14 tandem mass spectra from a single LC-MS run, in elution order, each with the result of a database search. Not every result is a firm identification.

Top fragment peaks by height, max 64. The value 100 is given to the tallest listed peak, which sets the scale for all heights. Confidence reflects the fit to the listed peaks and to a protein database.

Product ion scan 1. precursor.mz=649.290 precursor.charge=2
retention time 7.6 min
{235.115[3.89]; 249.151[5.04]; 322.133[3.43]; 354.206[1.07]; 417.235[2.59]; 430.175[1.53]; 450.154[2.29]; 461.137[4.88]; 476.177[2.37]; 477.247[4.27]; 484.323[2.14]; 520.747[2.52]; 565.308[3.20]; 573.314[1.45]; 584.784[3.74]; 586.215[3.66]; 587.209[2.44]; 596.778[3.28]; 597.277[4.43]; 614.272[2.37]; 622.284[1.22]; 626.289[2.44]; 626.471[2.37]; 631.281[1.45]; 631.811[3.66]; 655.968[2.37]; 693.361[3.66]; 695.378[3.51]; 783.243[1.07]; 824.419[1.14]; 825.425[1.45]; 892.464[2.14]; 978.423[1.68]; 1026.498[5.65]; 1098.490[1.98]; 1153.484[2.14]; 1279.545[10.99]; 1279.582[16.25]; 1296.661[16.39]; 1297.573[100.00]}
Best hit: EQSMEAGDKFR, likely
Annotation: 565.308 [y4], 693.361 [y6], 520.747 [y9 2+], 584.784 [y10 2+], 476.177 [b4], 587.209 [b5-H2O], 1297.573 [p]

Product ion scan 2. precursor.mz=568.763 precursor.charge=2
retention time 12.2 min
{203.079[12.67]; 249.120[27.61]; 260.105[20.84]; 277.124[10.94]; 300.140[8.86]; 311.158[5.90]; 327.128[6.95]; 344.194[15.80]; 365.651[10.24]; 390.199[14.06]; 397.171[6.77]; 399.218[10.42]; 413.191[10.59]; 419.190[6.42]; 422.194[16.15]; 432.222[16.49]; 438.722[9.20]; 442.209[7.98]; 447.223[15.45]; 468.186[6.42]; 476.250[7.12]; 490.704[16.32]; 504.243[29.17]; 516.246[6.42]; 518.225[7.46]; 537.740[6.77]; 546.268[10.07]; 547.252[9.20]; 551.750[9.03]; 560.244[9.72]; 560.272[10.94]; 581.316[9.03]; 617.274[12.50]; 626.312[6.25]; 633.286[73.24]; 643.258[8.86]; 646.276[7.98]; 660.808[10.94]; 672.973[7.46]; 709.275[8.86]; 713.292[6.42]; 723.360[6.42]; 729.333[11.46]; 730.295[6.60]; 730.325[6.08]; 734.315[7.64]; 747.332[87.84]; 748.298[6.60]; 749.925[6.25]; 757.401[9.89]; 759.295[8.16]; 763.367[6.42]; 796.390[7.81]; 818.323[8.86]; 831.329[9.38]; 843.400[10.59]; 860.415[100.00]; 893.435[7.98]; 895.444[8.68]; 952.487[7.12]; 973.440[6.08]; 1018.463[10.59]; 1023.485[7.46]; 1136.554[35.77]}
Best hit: not identified

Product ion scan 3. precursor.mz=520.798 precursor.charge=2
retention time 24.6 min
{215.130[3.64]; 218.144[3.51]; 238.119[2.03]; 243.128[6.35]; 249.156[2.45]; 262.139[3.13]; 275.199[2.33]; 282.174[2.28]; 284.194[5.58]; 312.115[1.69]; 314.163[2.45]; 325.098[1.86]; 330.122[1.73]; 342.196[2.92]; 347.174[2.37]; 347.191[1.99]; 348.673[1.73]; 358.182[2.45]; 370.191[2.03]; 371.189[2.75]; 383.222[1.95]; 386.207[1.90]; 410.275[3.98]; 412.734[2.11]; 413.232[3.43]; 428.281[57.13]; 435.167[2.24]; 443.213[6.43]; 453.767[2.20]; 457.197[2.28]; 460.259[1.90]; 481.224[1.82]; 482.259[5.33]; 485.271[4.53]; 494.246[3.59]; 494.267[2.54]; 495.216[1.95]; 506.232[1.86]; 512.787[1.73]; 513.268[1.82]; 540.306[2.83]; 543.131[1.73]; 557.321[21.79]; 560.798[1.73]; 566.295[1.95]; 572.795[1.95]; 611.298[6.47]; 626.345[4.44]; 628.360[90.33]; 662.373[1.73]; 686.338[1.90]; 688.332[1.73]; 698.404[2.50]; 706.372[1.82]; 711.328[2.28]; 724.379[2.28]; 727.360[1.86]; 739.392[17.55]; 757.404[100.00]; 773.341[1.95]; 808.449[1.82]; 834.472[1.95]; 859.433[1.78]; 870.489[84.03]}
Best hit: AVIEAEPLAK, probable
Share of listed intensity explained: 75%
Annotation: 218.144 [y2], 428.281 [y4], 557.321 [y5], 628.360 [y6], 757.404 [y7], 870.489 [y8], 485.271 [y9 2+], 284.194 [b3], 413.232 [b4], 540.306 [y5-NH3], 739.392 [y7-H2O], 342.196 [VIE internal]

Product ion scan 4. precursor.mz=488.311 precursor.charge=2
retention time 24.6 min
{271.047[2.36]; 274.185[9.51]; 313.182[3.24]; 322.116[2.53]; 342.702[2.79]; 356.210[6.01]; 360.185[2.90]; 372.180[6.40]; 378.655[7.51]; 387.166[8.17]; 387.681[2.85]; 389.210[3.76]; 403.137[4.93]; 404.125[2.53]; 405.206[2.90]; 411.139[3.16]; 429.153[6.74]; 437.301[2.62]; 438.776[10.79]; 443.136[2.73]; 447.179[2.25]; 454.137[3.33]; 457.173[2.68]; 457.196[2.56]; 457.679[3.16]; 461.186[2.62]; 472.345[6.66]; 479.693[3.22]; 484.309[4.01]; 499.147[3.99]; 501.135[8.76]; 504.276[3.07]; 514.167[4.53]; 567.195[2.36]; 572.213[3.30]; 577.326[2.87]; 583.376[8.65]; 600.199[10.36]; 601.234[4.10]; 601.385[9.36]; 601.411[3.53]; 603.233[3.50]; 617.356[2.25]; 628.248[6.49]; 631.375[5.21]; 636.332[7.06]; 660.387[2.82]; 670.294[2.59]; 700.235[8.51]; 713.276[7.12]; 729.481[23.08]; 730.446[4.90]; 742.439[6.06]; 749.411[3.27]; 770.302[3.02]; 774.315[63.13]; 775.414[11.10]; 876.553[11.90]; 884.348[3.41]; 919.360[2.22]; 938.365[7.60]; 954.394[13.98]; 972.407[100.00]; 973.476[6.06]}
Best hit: VFKELLVK, probable
Share of listed intensity explained: 16%
Annotation: 472.345 [y4], 601.385 [y5], 729.481 [y6], 876.553 [y7], 438.776 [y7 2+], 504.276 [b4], 617.356 [b5], 730.446 [b6], 583.376 [y5-H2O]

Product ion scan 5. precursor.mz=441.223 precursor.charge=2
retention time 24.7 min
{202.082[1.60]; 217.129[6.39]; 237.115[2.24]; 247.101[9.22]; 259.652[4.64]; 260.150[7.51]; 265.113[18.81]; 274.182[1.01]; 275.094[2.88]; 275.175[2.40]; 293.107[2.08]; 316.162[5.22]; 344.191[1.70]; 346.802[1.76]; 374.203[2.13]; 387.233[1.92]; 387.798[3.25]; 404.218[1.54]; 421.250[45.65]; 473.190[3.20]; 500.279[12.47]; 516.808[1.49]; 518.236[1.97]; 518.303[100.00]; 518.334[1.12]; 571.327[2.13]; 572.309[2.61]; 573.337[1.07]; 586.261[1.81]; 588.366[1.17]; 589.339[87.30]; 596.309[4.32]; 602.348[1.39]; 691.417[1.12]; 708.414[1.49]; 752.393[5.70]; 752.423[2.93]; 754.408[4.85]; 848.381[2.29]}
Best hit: EYAPFVR, probable
Share of listed intensity explained: 76%
Annotation: 274.182 [y2], 421.250 [y3], 518.303 [y4], 259.652 [y4 2+], 589.339 [y5], 752.393 [y6], 293.107 [b2], 572.309 [y5-NH3], 265.113 [a2], 316.162 [APF internal], 344.191 [PFV internal]

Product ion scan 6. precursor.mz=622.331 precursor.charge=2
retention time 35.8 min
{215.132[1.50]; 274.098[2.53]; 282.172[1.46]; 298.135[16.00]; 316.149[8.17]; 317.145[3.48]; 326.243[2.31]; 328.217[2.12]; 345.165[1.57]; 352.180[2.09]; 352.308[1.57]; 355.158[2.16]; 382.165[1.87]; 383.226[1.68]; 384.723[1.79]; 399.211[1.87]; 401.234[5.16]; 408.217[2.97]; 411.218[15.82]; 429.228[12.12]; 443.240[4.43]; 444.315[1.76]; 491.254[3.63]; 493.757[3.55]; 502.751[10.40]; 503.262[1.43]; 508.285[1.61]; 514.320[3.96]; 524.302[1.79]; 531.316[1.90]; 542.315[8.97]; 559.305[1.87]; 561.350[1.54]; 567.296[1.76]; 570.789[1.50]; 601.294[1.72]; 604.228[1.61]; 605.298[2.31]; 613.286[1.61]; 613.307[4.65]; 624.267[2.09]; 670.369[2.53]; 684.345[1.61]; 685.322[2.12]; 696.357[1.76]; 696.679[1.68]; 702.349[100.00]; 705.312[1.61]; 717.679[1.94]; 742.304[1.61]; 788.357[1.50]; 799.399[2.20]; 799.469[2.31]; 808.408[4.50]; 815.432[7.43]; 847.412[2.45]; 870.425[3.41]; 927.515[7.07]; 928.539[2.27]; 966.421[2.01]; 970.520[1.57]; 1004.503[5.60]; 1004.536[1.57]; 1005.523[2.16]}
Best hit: DVTLLPNTSGAR, probable
Share of listed intensity explained: 63%
Annotation: 491.254 [y5], 605.298 [y6], 702.349 [y7], 815.432 [y8], 408.217 [y8 2+], 316.149 [b3], 429.228 [b4], 542.315 [b5], 684.345 [y7-H2O], 685.322 [y7-NH3], 399.211 [y8-H2O 2+], 298.135 [b3-H2O], 411.218 [b4-H2O], 524.302 [b5-H2O], 401.234 [a4], 514.320 [a5], 317.145 [TSGA internal]

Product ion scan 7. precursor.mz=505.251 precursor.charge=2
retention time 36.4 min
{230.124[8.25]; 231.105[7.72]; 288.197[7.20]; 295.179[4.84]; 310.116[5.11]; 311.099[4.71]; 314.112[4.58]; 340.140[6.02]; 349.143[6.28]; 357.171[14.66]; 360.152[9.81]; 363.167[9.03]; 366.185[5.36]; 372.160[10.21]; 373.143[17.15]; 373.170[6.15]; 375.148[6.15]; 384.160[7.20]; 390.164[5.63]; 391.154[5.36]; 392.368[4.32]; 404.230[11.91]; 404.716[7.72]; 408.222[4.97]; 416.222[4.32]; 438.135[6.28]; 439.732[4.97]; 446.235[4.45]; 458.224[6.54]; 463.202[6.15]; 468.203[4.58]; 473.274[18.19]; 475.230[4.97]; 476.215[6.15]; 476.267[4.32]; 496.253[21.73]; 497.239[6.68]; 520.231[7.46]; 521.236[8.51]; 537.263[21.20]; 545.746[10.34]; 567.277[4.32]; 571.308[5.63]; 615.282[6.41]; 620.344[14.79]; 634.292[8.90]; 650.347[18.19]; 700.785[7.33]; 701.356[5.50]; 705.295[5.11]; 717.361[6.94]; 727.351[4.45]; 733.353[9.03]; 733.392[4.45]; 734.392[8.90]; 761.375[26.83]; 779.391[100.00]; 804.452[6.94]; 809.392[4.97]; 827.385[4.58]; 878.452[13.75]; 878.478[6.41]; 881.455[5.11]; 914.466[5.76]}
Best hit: MVELDQFK, likely
Annotation: 537.263 [y4], 650.347 [y5], 779.391 [y6], 878.452 [y7], 439.732 [y7 2+], 360.152 [b3], 404.230 [y3-H2O], 520.231 [y4-NH3], 761.375 [y6-H2O], 496.253 [p-H2O 2+]

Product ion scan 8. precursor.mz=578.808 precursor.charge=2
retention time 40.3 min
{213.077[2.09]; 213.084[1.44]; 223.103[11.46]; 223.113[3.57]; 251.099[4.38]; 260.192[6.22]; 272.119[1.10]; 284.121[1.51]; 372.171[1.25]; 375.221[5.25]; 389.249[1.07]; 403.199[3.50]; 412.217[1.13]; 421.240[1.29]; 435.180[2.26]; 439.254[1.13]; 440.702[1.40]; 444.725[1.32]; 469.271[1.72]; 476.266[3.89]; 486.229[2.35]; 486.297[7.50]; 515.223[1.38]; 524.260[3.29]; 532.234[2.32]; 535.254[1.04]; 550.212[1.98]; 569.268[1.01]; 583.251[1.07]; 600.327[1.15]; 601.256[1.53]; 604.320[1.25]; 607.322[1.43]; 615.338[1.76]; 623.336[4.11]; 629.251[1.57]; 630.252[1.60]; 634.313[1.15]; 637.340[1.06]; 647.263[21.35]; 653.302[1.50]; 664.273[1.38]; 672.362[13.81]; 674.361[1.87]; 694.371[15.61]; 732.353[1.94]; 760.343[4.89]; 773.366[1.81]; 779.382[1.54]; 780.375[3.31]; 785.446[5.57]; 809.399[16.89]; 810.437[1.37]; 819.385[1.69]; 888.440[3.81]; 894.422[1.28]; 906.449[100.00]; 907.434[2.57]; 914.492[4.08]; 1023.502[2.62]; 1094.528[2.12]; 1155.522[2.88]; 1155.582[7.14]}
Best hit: ELEIGEPTLR, probable
Share of listed intensity explained: 13%
Annotation: 389.249 [y3], 486.297 [y4], 615.338 [y5], 672.362 [y6], 785.446 [y7], 914.492 [y8], 372.171 [b3], 469.271 [y4-NH3], 524.260 [b5-H2O], 653.302 [b6-H2O]
Probable second peptide in the scan: SYPDAFTDLK [z=2] - 251.099 [b2], 260.192 [y2], 375.221 [y3], 476.266 [y4], 623.336 [y5], 694.371 [y6], 809.399 [y7], 906.449 [y8]

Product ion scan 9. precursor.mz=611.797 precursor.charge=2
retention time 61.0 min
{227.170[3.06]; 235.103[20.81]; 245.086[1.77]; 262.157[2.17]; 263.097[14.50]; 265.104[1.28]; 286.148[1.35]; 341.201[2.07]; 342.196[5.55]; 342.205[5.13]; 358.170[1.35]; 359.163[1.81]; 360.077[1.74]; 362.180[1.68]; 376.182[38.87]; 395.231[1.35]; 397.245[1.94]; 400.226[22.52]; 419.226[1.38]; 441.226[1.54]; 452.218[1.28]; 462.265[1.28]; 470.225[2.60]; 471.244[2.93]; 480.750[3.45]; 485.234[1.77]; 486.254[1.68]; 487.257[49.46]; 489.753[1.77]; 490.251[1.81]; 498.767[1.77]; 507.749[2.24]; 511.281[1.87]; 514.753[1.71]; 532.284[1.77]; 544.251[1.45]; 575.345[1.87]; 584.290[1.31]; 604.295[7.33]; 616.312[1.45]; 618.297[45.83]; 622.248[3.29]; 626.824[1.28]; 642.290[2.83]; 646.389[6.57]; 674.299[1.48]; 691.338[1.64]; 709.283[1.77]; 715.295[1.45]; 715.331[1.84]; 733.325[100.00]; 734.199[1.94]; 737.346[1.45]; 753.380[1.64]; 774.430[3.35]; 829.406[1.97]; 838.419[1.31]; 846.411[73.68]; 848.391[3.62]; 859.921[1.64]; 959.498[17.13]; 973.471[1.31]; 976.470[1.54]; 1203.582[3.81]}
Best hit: unassigned

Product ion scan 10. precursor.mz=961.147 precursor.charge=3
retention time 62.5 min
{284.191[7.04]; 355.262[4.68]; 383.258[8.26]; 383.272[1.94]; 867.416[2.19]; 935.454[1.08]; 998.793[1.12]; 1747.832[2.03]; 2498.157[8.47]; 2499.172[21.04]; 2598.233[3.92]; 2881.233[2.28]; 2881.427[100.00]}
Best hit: LGLVPYGEIC[Carbamidomethyl]GQKEDSPTLTYNTIGR, possible
Annotation: 2499.172 [y22], 2598.233 [y23], 284.191 [b3], 383.272 [b4], 2881.427 [p]

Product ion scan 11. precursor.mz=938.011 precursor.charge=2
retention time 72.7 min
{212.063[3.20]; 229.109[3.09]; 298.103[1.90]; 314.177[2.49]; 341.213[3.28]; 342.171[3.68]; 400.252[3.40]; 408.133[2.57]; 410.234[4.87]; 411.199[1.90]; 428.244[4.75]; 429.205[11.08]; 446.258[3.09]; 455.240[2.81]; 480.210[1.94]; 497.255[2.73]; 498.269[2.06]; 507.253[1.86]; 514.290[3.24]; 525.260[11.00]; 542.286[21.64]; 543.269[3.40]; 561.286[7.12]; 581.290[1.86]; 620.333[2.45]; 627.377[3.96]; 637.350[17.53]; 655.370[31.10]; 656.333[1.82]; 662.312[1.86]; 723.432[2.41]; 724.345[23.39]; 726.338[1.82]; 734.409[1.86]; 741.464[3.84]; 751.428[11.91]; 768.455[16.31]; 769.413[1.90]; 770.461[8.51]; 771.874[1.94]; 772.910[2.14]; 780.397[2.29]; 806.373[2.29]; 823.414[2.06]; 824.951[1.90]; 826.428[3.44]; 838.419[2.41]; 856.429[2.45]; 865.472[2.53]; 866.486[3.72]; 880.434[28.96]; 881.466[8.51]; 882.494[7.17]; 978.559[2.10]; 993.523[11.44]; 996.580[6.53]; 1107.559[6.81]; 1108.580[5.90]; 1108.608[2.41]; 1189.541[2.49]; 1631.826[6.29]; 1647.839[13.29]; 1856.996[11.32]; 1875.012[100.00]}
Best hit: LLSNNLINLGVYDEVAK, confident
Share of listed intensity explained: 70%
Annotation: 446.258 [y4], 561.286 [y5], 724.345 [y6], 823.414 [y7], 880.434 [y8], 993.523 [y9], 1107.559 [y10], 881.466 [y16 2+], 428.244 [b4], 542.286 [b5], 655.370 [b6], 768.455 [b7], 882.494 [b8], 543.269 [y5-H2O], 1631.826 [y15-NH3], 410.234 [b4-H2O], 525.260 [b5-NH3], 751.428 [b7-NH3], 865.472 [b8-NH3], 978.559 [b9-NH3], 400.252 [a4], 627.377 [a6], 1875.012 [p], 341.213 [NLI internal], 429.205 [LSNN internal]

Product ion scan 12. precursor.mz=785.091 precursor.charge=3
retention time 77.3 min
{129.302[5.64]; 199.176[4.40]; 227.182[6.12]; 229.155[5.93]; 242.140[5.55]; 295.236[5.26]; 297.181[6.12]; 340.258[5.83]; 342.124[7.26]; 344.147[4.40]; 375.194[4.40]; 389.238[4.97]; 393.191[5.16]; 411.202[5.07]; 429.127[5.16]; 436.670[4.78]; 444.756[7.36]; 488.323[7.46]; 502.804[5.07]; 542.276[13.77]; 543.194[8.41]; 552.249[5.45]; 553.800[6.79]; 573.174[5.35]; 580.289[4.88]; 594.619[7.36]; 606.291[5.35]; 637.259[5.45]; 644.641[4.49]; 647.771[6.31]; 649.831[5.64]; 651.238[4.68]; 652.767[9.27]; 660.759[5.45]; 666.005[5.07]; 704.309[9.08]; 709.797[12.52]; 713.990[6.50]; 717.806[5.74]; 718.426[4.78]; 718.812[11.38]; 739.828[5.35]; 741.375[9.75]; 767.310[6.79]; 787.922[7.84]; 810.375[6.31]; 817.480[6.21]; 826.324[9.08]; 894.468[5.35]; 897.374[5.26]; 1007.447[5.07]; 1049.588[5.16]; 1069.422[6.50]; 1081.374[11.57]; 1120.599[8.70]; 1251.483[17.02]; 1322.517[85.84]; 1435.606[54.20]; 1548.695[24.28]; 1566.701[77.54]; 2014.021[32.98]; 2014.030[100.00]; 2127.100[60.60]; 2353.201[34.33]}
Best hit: ILLPEDVSQDELLATIDKVNK, possible
Annotation: 488.323 [y4], 817.480 [y7], 444.756 [y8 2+], 894.468 [y16 2+], 2014.030 [y18], 2127.100 [y19], 1120.599 [y20 2+], 340.258 [b3], 199.176 [a2]

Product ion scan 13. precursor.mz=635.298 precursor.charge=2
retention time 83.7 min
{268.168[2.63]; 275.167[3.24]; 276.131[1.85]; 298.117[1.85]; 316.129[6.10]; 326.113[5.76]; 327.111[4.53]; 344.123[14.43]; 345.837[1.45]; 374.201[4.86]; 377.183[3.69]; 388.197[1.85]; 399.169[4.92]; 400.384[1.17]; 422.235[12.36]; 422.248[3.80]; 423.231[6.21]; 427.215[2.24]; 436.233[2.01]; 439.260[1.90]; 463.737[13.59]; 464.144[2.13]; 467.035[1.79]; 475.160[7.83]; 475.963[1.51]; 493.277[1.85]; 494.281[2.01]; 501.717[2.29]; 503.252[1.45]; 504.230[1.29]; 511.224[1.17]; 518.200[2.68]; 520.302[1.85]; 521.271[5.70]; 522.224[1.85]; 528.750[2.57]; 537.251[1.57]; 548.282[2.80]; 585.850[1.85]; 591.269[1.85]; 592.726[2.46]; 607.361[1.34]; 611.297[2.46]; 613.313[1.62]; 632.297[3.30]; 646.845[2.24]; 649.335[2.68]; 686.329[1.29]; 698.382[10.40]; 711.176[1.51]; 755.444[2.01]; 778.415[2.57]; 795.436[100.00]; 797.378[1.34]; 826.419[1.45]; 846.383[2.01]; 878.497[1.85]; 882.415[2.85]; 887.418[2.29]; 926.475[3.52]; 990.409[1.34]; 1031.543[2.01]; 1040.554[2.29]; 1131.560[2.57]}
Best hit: unknown

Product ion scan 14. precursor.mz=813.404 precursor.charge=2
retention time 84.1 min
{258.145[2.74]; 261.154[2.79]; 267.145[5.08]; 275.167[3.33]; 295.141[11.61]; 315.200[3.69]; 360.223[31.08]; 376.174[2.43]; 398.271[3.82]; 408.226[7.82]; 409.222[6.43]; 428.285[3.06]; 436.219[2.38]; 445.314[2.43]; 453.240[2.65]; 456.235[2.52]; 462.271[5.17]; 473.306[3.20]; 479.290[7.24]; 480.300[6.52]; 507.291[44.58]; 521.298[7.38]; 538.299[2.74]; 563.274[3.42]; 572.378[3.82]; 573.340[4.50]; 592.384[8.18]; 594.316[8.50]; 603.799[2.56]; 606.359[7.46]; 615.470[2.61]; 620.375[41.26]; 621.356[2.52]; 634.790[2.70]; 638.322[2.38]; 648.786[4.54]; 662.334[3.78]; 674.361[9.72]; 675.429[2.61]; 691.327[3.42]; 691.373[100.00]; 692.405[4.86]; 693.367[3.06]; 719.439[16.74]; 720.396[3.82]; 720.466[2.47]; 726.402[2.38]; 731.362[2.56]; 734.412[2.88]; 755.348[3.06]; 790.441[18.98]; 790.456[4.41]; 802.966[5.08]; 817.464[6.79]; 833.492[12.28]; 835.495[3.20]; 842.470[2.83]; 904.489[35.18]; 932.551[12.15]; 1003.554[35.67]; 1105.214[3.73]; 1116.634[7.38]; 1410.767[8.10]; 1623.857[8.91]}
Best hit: unidentified
Some peaks fit a peptide that may have been co-isolated: VIFFLVNVPYGVQK [z=2] - 691.373 [y6], 790.441 [y7], 833.492 [b7], 904.489 [y8], 1003.554 [y9], 1116.634 [y10]

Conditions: The sample was digested using trypsin.